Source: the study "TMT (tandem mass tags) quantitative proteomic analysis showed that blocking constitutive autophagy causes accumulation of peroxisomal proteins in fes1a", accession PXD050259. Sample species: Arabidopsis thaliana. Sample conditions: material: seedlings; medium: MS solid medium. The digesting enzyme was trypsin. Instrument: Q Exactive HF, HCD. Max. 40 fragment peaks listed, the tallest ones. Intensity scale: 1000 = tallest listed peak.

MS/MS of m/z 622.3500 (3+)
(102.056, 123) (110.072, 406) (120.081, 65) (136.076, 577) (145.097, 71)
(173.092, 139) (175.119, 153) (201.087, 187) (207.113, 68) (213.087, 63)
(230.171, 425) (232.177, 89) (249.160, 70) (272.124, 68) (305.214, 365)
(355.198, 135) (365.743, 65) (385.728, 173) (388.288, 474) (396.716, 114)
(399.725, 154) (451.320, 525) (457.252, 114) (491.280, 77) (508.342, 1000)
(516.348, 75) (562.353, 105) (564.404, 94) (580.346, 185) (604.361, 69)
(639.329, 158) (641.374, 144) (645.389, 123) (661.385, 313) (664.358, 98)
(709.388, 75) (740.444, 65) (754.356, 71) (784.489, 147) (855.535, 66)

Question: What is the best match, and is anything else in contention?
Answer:
1. [+304.2071]-GLEGHVM[+15.9949]EQLK[+304.2071] 0.90

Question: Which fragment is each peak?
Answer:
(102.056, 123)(imm(E)) (110.072, 406)(imm(H)) (120.081, 65)(unassigned) (136.076, 577)(unassigned) (145.097, 71)(unassigned)
(173.092, 139)(unassigned) (175.119, 153)(unassigned) (201.087, 187)(unassigned) (207.113, 68)(unassigned) (213.087, 63)(unassigned)
(230.171, 425)(unassigned) (232.177, 89)(unassigned) (249.160, 70)(unassigned) (272.124, 68)(unassigned) (305.214, 365)(cleaved tag)
(355.198, 135)(unassigned) (365.743, 65)(unassigned) (385.728, 173)(unassigned) (388.288, 474)(unassigned) (396.716, 114)(unassigned)
(399.725, 154)(b5²⁺) (451.320, 525)(y1) (457.252, 114)(unassigned) (491.280, 77)(unassigned) (508.342, 1000)(unassigned)
(516.348, 75)(unassigned) (562.353, 105)(unassigned) (564.404, 94)(y2) (580.346, 185)(unassigned) (604.361, 69)(b3)
(639.329, 158)(unassigned) (641.374, 144)(unassigned) (645.389, 123)(unassigned) (661.385, 313)(b4) (664.358, 98)(unassigned)
(709.388, 75)(unassigned) (740.444, 65)(unassigned) (754.356, 71)(unassigned) (784.489, 147)(unassigned) (855.535, 66)(unassigned)